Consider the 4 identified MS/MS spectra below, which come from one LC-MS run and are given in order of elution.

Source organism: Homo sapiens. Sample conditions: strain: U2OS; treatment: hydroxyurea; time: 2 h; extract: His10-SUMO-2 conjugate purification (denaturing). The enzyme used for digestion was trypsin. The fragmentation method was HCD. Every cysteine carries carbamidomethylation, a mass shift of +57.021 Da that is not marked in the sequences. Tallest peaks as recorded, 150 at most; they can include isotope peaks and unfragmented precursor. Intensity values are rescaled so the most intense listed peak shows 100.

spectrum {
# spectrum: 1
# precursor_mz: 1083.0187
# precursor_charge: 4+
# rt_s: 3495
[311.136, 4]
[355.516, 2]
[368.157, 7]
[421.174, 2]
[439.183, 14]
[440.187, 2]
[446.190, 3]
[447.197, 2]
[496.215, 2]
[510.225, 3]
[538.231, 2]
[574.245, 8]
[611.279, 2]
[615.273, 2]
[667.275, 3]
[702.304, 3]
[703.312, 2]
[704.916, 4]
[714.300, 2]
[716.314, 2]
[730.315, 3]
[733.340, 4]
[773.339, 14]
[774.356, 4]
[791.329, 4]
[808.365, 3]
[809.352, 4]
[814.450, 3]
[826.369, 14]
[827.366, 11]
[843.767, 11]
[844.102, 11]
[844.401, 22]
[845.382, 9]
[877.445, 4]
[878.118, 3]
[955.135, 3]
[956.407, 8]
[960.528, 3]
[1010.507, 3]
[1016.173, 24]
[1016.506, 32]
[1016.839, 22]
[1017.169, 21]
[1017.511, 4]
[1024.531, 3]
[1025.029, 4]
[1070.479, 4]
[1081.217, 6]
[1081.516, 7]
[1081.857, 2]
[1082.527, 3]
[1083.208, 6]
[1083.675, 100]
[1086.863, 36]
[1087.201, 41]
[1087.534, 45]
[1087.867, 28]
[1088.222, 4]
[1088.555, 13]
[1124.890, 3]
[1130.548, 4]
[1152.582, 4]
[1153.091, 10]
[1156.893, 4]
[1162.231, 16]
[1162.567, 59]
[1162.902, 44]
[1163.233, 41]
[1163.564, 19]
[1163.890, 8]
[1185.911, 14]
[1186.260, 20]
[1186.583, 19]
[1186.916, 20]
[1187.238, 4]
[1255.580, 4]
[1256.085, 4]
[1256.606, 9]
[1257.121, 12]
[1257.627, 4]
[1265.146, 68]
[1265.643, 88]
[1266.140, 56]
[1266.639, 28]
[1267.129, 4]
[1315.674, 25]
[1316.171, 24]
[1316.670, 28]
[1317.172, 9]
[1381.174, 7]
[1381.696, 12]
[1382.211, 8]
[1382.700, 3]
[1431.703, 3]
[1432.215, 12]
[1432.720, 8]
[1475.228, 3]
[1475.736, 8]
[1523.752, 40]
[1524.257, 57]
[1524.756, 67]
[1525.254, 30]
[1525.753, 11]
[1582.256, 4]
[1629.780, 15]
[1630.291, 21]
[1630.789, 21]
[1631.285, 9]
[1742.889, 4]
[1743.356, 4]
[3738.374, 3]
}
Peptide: STEQQQAAPEPDPSTMTPQEQQQYWYRQHLLSLQQR as its M+1 isotope, 90%
Assigned peaks: 421.174 -> internal STMT, 439.183 -> internal PEPD, 440.187 -> internal PEPD isotope, 446.190 -> b4, 574.245 -> b5, 611.279 -> internal PQEQQ, 702.304 -> b6, 703.312 -> b6 isotope, 773.339 -> b7, 814.450 -> y12^2, 826.369 -> b8-H2O, 827.366 -> b8-H2O isotope, 843.767 -> y19^3, 844.102 -> y19^3 isotope, 877.445 -> y20^3, 1016.173 -> y24^3, 1016.506 -> y24^3 isotope, 1016.839 -> y24^3 2nd isotope, 1017.169 -> y24^3 3rd isotope, 1070.479 -> b10, 1086.863 -> y26^3, 1087.201 -> y26^3 isotope, 1087.534 -> y26^3 2nd isotope, 1087.867 -> y26^3 3rd isotope, 1152.582 -> y17^2, 1153.091 -> y17^2 isotope, 1162.231 -> y28^3, 1162.567 -> y28^3 isotope, 1162.902 -> y28^3 2nd isotope, 1163.233 -> y28^3 3rd isotope, 1185.911 -> y29^3, 1256.606 -> y19-NH3^2, 1265.146 -> y19^2, 1265.643 -> y19^2 isotope, 1266.140 -> y19^2 2nd isotope, 1266.639 -> y19^2 3rd isotope, 1315.674 -> y20^2, 1316.171 -> y20^2 isotope, 1316.670 -> y20^2 2nd isotope, 1317.172 -> y20^2 3rd isotope, 1381.174 -> y21^2, 1431.703 -> y22^2, 1432.215 -> y22^2 isotope, 1432.720 -> y22^2 2nd isotope, 1475.228 -> y23^2, 1475.736 -> y23^2 isotope, 1523.752 -> y24^2, 1524.257 -> y24^2 isotope, 1524.756 -> y24^2 2nd isotope, 1525.254 -> y24^2 3rd isotope, 1629.780 -> y26^2, 1630.291 -> y26^2 isotope, 1630.789 -> y26^2 2nd isotope, 1631.285 -> y26^2 3rd isotope

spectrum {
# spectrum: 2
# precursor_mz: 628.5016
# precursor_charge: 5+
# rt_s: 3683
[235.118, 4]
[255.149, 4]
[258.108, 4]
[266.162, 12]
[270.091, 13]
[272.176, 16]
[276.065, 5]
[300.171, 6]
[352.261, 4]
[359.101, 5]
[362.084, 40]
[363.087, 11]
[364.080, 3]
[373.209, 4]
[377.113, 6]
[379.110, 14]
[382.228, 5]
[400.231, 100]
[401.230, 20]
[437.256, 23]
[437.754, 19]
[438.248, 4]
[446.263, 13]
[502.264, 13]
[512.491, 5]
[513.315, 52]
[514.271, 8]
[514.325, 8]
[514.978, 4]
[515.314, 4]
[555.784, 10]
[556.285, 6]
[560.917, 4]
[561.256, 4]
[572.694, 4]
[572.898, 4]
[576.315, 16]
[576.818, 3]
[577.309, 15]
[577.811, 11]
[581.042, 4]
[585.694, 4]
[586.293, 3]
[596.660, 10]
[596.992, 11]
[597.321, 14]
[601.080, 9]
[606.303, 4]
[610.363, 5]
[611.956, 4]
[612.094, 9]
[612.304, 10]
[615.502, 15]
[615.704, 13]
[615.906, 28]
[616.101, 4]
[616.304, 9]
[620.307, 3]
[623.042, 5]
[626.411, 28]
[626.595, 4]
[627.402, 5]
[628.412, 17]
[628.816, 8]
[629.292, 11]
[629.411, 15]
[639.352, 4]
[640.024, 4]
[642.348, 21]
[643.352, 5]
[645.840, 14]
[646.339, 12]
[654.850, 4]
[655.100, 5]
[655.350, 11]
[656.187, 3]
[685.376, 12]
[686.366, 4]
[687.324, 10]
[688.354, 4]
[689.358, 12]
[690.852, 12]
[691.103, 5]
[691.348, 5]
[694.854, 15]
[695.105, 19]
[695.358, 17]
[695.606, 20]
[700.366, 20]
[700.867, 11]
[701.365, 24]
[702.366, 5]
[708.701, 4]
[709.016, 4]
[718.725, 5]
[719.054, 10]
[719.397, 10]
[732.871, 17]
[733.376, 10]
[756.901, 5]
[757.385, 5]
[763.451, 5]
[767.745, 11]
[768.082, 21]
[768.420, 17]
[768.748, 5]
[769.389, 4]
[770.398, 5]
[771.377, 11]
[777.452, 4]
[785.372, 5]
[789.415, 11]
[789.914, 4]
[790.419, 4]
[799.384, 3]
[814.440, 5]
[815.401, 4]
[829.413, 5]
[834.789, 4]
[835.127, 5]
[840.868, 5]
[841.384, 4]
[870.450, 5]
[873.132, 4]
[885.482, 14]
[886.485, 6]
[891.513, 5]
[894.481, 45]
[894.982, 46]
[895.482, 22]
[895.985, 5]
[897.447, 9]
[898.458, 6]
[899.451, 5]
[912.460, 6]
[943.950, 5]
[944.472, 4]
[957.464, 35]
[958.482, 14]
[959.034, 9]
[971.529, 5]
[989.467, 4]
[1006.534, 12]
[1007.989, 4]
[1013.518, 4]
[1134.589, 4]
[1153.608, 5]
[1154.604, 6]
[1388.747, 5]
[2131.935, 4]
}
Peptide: CAMCDTVFTHKPLLSSHFDQHLLPQR, 90%
Assigned peaks: 359.101 -> internal CDT-H2O, 377.113 -> internal CDT, 382.228 -> y6^2, 400.231 -> y3, 401.230 -> y3 isotope, 446.263 -> y7^2, 513.315 -> y4, 577.309 -> y9^2, 577.811 -> y9^2 isotope, 596.660 -> y15^3, 596.992 -> y15^3 isotope, 597.321 -> y15^3 2nd isotope, 639.352 -> y16^3, 645.840 -> y10^2, 646.339 -> y10^2 isotope, 689.358 -> y11^2, 718.725 -> y18^3, 719.054 -> y18^3 isotope, 732.871 -> y12^2, 733.376 -> y12^2 isotope, 763.451 -> y6, 767.745 -> y19^3, 768.082 -> y19^3 isotope, 768.420 -> y19^3 2nd isotope, 768.748 -> y19^3 3rd isotope, 789.415 -> y13^2, 789.914 -> y13^2 isotope, 790.419 -> y13^2 2nd isotope, 885.482 -> y15-H2O^2, 891.513 -> y7, 894.481 -> y15^2, 894.982 -> y15^2 isotope, 895.482 -> y15^2 2nd isotope, 895.985 -> y15^2 3rd isotope, 1006.534 -> y8, 1153.608 -> y9, 1154.604 -> y9 isotope

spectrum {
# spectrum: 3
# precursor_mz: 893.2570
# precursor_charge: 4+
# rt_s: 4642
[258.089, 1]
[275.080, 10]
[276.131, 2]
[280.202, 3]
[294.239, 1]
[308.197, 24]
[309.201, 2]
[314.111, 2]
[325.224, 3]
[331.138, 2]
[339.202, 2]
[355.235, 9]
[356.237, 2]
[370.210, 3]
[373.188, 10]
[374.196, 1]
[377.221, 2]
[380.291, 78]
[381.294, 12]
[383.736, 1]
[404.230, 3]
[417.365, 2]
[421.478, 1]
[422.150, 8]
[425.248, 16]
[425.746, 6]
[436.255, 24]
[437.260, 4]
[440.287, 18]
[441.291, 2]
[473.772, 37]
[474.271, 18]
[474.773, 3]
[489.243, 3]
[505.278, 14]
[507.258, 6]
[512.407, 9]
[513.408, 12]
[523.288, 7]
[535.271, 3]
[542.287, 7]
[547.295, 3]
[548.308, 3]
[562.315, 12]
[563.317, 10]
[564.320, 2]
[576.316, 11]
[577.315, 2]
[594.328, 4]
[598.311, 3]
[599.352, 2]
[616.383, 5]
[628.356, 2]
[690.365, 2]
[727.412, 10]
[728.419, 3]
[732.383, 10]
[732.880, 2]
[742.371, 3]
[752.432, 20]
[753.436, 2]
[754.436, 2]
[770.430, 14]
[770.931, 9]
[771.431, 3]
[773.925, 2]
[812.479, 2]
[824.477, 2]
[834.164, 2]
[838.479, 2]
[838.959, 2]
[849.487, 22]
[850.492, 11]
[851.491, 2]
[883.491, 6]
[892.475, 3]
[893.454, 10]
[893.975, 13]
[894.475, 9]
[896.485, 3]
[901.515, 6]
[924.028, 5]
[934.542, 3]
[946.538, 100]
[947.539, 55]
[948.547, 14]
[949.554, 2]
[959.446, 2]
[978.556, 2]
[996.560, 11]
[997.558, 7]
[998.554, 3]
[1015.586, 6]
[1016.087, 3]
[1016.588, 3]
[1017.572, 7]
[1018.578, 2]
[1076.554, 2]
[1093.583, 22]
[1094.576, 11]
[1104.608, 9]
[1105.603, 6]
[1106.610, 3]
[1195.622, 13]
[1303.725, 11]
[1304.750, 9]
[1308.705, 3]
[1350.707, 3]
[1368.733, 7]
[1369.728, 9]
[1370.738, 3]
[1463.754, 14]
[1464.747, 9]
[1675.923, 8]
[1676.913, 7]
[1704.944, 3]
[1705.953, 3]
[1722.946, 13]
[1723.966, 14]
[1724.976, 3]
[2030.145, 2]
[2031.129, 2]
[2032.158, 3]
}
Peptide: LLQPFQPGSKPPFLATPPLPPLQSAPPPSQPPVK as its M+1 isotope, 90%
Assigned peaks: 308.197 -> internal PPL, 309.201 -> internal PPL isotope, 325.224 -> y3-H2O, 339.202 -> internal LQP, 355.235 -> b3, 356.237 -> b3 isotope, 370.210 -> internal PGSK, 373.188 -> internal QPF, 425.248 -> y8^2, 425.746 -> y8^2 isotope, 436.255 -> internal PPLQ, 437.260 -> internal PPLQ isotope, 440.287 -> y4, 441.291 -> y4 isotope, 473.772 -> y9^2, 474.271 -> y9^2 isotope, 474.773 -> y9^2 2nd isotope, 507.258 -> internal PPPSQ, 523.288 -> internal PPLQS, 594.328 -> internal PPLQSA, 599.352 -> b5, 727.412 -> b6, 728.419 -> b6 isotope, 752.432 -> y7, 753.436 -> y7 isotope, 754.436 -> y7 2nd isotope, 770.430 -> y15^2, 770.931 -> y15^2 isotope, 771.431 -> y15^2 2nd isotope, 824.477 -> b7, 849.487 -> y8, 850.492 -> y8 isotope, 851.491 -> y8 2nd isotope, 901.515 -> b17-H2O^2, 924.028 -> y18^2, 946.538 -> y9, 947.539 -> y9 isotope, 948.547 -> y9 2nd isotope, 949.554 -> y9 3rd isotope, 1015.586 -> b19^2, 1016.087 -> b19^2 isotope, 1016.588 -> b19^2 2nd isotope, 1017.572 -> y10, 1018.578 -> y10 isotope, 1104.608 -> y11, 1105.603 -> y11 isotope, 1106.610 -> y11 2nd isotope, 1303.725 -> b25-NH3^2, 1704.944 -> b16-H2O, 1705.953 -> b16-H2O isotope, 1722.946 -> b16, 2030.145 -> b19
Probable second peptide in the scan: NCFYLSNARPDNWFCYPCIPNHELVWAK [z=4] - 275.080 -> b2, 404.230 -> y3, 422.150 -> b3, 616.383 -> y5, 1093.583 -> y9, 1463.754 -> y12

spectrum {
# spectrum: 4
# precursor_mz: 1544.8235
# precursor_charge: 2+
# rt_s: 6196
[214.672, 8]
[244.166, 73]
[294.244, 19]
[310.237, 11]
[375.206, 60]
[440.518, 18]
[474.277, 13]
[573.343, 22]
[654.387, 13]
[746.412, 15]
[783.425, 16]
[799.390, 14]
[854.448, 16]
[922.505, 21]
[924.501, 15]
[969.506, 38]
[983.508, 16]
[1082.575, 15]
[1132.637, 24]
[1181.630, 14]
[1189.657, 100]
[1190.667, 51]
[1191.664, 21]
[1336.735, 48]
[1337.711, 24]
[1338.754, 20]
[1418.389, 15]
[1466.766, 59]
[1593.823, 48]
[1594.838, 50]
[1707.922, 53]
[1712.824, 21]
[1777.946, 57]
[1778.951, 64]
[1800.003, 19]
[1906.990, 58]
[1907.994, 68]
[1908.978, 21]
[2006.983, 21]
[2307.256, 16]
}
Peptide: GLIDGVVEADLVEALQEFGPISYVVVMPK as its M+1 isotope, 90%
Assigned peaks: 244.166 -> y2, 375.206 -> y3, 474.277 -> y4, 573.343 -> y5, 654.387 -> b7, 783.425 -> b8, 854.448 -> b9, 922.505 -> y8, 969.506 -> b10, 1082.575 -> b11, 1132.637 -> y10, 1181.630 -> b12, 1189.657 -> y11, 1190.667 -> y11 isotope, 1191.664 -> y11 2nd isotope, 1336.735 -> y12, 1593.823 -> y14, 1594.838 -> y14 isotope, 1777.946 -> y16, 1778.951 -> y16 isotope, 1906.990 -> y17, 1907.994 -> y17 isotope